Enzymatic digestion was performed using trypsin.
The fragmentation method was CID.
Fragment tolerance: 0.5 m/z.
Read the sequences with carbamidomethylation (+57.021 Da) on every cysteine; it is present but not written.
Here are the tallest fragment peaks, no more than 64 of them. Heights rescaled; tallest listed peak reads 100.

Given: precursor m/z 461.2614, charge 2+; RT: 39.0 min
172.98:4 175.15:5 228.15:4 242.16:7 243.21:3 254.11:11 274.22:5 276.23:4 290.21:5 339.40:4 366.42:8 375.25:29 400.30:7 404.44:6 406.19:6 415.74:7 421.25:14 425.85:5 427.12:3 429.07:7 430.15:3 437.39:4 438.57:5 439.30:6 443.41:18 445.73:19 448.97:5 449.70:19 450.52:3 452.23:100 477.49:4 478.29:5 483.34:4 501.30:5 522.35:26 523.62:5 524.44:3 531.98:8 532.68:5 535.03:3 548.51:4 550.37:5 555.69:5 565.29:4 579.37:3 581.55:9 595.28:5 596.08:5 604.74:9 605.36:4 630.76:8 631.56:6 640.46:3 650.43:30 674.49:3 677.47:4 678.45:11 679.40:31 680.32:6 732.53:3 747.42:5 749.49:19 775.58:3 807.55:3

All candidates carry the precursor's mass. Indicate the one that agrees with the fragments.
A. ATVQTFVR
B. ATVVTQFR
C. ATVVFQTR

A. Count the b and y ions that match: 12 for A, 9 for B and 9 for C.

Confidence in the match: 0.99
Fragment annotation: y1 (175.15), b3-H2O (254.11), y2 (274.22), y6²⁺ (375.25), b4 (400.30), y3 (421.25), prec-H2O²⁺ (452.23), b5-H2O (483.34), b5 (501.30), y4 (522.35), y5 (650.43), b7 (747.42), y6 (749.49)